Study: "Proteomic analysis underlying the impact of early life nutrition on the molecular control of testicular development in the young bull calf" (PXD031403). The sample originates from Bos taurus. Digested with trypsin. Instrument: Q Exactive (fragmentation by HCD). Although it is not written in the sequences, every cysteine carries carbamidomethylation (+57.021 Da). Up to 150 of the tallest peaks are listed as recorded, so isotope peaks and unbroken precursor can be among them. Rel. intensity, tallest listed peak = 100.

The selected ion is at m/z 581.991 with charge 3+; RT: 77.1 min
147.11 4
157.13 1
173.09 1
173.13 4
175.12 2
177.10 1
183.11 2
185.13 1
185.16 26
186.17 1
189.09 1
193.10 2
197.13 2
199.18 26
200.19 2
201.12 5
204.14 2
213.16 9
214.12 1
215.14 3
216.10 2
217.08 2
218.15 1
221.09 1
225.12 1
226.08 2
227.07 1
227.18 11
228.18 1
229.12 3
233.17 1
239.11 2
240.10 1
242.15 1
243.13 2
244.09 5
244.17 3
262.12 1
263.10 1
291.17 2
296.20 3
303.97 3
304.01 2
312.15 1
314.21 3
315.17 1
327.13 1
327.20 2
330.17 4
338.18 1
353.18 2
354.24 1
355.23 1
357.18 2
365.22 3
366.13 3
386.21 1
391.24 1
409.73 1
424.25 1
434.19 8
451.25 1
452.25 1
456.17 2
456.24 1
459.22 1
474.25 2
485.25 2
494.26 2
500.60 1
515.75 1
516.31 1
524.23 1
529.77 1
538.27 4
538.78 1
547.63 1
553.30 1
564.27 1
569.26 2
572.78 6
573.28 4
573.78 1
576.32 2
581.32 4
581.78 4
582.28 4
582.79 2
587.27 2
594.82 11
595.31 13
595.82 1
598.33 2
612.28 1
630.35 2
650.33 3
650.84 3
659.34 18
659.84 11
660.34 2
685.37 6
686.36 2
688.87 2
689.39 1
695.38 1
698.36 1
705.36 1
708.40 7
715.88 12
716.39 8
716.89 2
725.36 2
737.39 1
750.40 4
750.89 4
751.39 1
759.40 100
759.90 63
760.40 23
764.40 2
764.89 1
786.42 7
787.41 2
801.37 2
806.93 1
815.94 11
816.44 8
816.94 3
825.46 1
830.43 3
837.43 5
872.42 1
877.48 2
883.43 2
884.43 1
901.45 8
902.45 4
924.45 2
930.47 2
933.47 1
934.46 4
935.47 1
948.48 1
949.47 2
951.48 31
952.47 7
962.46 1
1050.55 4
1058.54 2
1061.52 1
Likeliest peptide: LLSLELQEELSRTGR (99%)
Modifications: none; Elemental formula: C74H130N22O26; Share of listed intensity explained: 55%; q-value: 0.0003; Protein match: Protein canopy homolog 4 (CNPY4, Q3SWX1); Taxon: Bos taurus; Measured neutral mass: 1742.951 Da
Matched peaks: 175.12 [y1]; 576.32 [y5]; 409.73 [y7++]; 474.25 [y8++]; 538.27 [y9++]; 594.82 [y10++]; 659.34 [y11++]; 715.88 [y12++]; 759.40 [y13++]; 815.94 [y14++]; 227.18 [b2]; 314.21 [b3]; 930.47 [y8-NH3]; 529.77 [y9-NH3++]; 650.33 [y11-H2O++]; 750.40 [y13-H2O++]; 750.89 [y13-NH3++]; 296.20 [b3-H2O]; 199.18 [a2]; 173.13 [int. LS-CO]; 183.11 [int. LS-H2O]; 201.12 [int. LS]; 215.14 [int. LE-CO]; 225.12 [int. LE-H2O]; 242.15 [int. LQ]; 243.13 [int. LE]; 312.15 [int. SLE-H2O]; 330.17 [int. SLE]; 200.19 [a2 iso1]; 228.18 [b2 iso1]; 538.78 [y9++ iso1]; 650.84 [y11-H2O++ iso1]; 659.84 [y11++ iso1]; 660.34 [y11++ iso2]; 716.39 [y12++ iso1]; 716.89 [y12++ iso2]; 751.39 [y13-NH3++ iso1]; 759.90 [y13++ iso1]; 760.40 [y13++ iso2]; 816.44 [y14++ iso1]; 816.94 [y14++ iso2]
Probable second peptide in the scan: GGFDTSLFYR [z=2] - 262.12 [b3]; 338.18 [y2]; 485.25 [y3]; 598.33 [y4]; 685.37 [y5]; 786.42 [y6]; 901.45 [y7]